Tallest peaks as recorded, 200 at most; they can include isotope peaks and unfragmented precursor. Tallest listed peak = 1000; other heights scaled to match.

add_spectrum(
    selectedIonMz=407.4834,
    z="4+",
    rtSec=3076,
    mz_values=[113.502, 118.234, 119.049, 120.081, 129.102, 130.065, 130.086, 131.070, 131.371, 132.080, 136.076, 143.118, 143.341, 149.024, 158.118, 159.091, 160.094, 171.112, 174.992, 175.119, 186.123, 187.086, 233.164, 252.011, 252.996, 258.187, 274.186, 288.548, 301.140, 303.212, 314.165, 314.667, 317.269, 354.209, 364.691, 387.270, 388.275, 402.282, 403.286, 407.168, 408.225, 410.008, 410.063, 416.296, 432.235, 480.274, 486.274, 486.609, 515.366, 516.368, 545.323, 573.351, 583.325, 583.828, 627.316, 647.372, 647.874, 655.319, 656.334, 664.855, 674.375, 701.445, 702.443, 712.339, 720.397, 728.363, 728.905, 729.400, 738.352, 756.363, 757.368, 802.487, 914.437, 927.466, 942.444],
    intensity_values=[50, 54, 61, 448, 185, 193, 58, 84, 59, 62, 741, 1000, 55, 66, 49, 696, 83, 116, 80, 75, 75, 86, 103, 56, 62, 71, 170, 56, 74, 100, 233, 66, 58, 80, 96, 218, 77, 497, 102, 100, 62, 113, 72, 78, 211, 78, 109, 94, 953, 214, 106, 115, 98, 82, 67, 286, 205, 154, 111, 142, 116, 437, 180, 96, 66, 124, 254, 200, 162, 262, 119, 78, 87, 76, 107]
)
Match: AVYSRTFTWLVRK
P(correct): 0.99
Modified residues: none
Formula: C77H119N21O18
Share of listed intensity explained: 57%
Organism: Mus musculus
Annotation:
120.081 F immonium
129.102 y1-H2O
130.086 y1-NH3
136.076 Y immonium
143.118 a2
159.091 W immonium
160.094 W immonium M+1
171.112 b2
258.187 y4 2+
303.212 y2
402.282 y3
403.286 y3 M+1
486.274 y11 3+
486.609 y11 3+ M+1
515.366 y4
516.368 y4 M+1
647.372 y10 2+
647.874 y10 2+ M+1
701.445 y5
702.443 y5 M+1
720.397 y11-NH3 2+
728.905 y11 2+
802.487 y6

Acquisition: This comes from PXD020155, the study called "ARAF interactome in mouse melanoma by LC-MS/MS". This one is from Mus musculus. Experimental condition: strain: NRAS-mutated mouse melanoma cells; material: cultured melanoma cells; medium: HAM F-12 with 10% fetal bovine serum; extract: anti-ARAF immunoprecipitation, on-bead tryptic digest. The proteins underwent trypsin digestion. Measured on Q Exactive HF-X (HCD).